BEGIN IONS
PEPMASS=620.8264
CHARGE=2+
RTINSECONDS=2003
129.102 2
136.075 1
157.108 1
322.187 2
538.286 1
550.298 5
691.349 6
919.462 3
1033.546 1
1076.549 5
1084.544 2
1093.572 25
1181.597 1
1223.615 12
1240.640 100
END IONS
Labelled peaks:
y2+	322.187
y4+	550.298
y8+	1084.544
b5+	691.349
b7+	919.462
b8++	538.286
precursor+	1240.640
Y immonium	136.075
Best candidate: RYKQDVERF
Estimated confidence: strong
Other contenders: nothing close
Mods: none | Theoretical neutral mass: 1239.6360 Da | Organism: Homo sapiens | Neutral mass: 1239.638 Da | Order not shown by the fragments: Y2-D5, V6-E7

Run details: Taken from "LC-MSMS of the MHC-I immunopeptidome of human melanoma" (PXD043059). This sample is of Homo sapiens origin. Sample conditions: extract: MHC class I immunoprecipitated peptides. No digest: the peptides were measured without adding a protease. The measurements were made on orbitrap.